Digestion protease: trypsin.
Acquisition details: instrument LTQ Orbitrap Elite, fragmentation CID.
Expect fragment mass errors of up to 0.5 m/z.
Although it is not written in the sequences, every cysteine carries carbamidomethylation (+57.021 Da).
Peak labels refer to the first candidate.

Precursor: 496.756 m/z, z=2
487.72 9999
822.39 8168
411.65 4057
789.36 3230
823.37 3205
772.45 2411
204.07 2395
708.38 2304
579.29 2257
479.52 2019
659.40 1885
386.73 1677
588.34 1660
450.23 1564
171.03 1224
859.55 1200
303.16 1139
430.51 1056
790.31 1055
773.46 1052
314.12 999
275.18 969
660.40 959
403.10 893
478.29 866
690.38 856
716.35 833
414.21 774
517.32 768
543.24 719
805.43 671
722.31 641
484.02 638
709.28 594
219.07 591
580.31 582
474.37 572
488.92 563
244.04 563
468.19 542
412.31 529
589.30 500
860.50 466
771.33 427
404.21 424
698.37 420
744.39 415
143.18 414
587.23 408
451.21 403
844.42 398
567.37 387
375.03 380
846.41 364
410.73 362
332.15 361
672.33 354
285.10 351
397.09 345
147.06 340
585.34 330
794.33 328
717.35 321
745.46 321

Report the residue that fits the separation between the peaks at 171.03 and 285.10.
The observed gap, 114.07, agrees with the residue mass of asparagine (N), 114.04.

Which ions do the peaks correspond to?
a2+ = 143.18; y1+ = 147.06; b2+ = 171.03; y2+ = 204.07; b3+ = 285.10; y3+ = 303.16; b4-NH3+ = 397.09; y7++ = 411.65; b4+ = 414.21; y4+ = 450.23; y4+ 13C = 451.21; y8++ = 468.19; p-H2O++ = 487.72; b5+ = 543.24; y5+ = 579.29; y5+ 13C = 580.31; b6-H2O+ = 672.33; b6+ or y6-H2O+ = 690.38; y6+ = 708.38; y6+ 13C = 709.28; b7-H2O+ = 771.33; b7+ = 789.36; b7+ 13C = 790.31; y7-NH3+ = 805.43; y7+ = 822.39; y7+ 13C = 823.37; b8+ = 846.41

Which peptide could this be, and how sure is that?
GLNEEFVGK (firm, 99%)

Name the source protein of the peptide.
Aryl-alcohol dehydrogenase-like predicted oxidoreductase (HNR31_000086, A0A7V9Z3F8), residues 54 to 62.

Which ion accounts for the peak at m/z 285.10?
It is b3+ at m/z 285.10: the first 3 residues (GLN), charge 1+.

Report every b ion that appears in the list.
b2, b3, b4, b5, b7 and b8.